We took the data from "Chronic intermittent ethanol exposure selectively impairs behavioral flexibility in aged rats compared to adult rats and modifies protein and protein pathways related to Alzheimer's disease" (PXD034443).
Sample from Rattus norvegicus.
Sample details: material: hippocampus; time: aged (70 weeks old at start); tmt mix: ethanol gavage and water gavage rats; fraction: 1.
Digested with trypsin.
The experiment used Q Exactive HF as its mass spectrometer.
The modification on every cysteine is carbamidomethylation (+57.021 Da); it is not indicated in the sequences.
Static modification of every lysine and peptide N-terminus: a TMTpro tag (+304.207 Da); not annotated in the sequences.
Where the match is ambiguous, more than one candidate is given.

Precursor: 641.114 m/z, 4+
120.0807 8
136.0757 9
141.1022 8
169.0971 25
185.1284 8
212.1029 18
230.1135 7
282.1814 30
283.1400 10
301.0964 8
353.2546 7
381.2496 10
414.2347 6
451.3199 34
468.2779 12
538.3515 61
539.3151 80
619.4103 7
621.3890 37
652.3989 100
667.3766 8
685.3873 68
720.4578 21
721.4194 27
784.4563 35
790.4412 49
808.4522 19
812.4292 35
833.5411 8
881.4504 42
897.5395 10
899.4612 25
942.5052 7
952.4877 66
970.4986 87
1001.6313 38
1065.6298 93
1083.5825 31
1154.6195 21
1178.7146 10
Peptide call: YAICSALAASALPALVM[+15.9949]SK
P(correct): 99%
Modifications: oxidation on M17; Backbone bonds with an ion: 15 of 18; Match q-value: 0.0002; Precursor neutral mass: 2560.427 Da
Ions assigned:
120.0807 8 none
136.0757 9 immonium Y
141.1022 8 internal PA-CO
169.0971 25 internal PA
185.1284 8 internal AI
212.1029 18 internal AAS-H2O
230.1135 7 internal AAS
282.1814 30 internal ALP
283.1400 10 none
301.0964 8 none
353.2546 7 none
381.2496 10 internal PALV
414.2347 6 none
451.3199 34 y1
468.2779 12 b1
538.3515 61 y2
539.3151 80 b2
619.4103 7 none
621.3890 37 y3-CH4SO
652.3989 100 b3
667.3766 8 y3-H2O
685.3873 68 y3
720.4578 21 y4-CH4SO
721.4194 27 none
784.4563 35 y4
790.4412 49 none
808.4522 19 none
812.4292 35 b4
833.5411 8 y5-CH4SO
881.4504 42 b5-H2O
897.5395 10 y5
899.4612 25 b5
942.5052 7 a6
952.4877 66 b6-H2O
970.4986 87 b6
1001.6313 38 y7-CH4SO
1065.6298 93 y7
1083.5825 31 b7
1154.6195 21 b8
1178.7146 10 y8